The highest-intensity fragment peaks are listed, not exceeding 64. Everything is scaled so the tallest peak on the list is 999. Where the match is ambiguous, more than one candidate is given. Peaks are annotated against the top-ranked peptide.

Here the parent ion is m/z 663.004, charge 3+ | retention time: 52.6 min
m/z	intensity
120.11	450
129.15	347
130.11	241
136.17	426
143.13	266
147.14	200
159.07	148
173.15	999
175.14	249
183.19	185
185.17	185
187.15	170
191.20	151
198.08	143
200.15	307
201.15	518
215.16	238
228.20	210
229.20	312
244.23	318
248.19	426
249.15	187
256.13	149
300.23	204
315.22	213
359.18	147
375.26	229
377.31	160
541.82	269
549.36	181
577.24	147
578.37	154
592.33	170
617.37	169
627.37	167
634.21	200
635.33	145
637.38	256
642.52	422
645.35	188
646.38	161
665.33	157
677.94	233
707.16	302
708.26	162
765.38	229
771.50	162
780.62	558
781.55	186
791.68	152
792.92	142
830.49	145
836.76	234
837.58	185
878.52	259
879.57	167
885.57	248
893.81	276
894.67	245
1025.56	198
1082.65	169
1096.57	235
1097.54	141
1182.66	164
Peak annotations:
120.11,immonium F
129.15,y1-H2O
147.14,y1
173.15,a2
183.19,b2-H2O
201.15,b2
248.19,y2
315.22,b3
359.18,y3-H2O
377.31,y3
577.24,y5
642.52,y12++
707.16,y13++
780.62,y14++
893.81,y16++
1182.66,y11
What it could be:
* SLNLFETGGTDKFTVETK - 99%
Modifications: none; Monoisotopic mass: 1985.9946 Da; Intensity explained: 36%; Cleavages seen: 10 of 17; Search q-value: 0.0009; Neutral mass: 1985.990 Da

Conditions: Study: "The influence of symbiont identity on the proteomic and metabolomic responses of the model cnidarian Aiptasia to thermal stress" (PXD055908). Sample organism: Exaiptasia diaphana. Sample details: material: host tissue fraction (symbionts removed). Protein cleavage by trypsin. Fragmentation: HCD; instrument: Orbitrap Fusion Lumos. Fragment tolerance: 0.5 m/z.